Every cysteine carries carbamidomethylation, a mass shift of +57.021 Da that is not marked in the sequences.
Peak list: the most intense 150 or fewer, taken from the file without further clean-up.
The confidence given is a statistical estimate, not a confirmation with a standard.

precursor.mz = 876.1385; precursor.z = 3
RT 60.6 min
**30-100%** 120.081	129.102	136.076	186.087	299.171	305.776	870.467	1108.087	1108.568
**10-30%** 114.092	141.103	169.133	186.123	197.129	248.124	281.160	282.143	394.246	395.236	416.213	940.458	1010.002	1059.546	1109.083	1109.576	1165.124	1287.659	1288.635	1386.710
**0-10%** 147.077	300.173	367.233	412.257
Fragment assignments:
940.458 y8
1287.659 y11
1386.710 y12
1010.002 y17 2+
1059.546 y18 2+
1108.087 y19 2+
186.087 b2
299.171 b3
412.257 b4
129.102 y1-H2O
281.160 b3-H2O
282.143 b3-NH3
394.246 b4-H2O
395.236 b4-NH3
870.467 precursor-NH3 3+
169.133 int PV-CO
197.129 int PV
120.081 imm. F
136.076 imm. Y
300.173 b3 13C
Interpretation: QGLLPVLES(fo)FKVSFLSALEEYTK
Estimated probability: 35%
Could also be: none

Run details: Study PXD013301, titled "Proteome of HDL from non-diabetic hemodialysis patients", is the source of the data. Sample from Homo sapiens. HDL isolated from EDTA plasma by stepwise KBr density-gradient ultracentrifugation; reduced, alkylated, trypsin-digested, C18 desalted; nano-RSLC C18 coupled to Q Exactive HF, Top 20 HCD data-dependent acquisition, label-free quantification. Sample conditions: material: HDL from plasma; clinical group: hemodialysis, non-diabetic. Proteins were cut into peptides with trypsin.